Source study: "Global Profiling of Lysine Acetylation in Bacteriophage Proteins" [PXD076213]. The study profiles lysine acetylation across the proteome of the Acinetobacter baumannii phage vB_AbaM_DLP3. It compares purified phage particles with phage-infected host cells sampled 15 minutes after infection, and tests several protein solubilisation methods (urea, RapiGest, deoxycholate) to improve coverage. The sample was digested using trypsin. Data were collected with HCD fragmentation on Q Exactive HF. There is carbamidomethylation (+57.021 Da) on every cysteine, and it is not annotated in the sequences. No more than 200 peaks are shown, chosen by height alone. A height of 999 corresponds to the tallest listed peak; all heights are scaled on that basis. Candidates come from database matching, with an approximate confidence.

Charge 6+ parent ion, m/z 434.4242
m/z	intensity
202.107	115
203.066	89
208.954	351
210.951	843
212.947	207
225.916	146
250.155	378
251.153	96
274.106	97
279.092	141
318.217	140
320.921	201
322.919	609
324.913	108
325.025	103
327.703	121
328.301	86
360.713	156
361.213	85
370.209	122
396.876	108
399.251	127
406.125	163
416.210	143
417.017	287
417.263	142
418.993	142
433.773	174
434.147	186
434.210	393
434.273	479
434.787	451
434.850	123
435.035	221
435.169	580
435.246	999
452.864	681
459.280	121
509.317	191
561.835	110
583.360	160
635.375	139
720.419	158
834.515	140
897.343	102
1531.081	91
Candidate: HKIPIKYLEFISDAIIHVLHSK
Estimated confidence: 60%
Alternative assignments: something else, 40%
Measured neutral mass: 2600.502 Da
Fragment matches:
360.713	y6++
361.213	y6++ isotope
509.317	y9++
561.835	b9++
583.360	y5
635.375	b10++
720.419	y6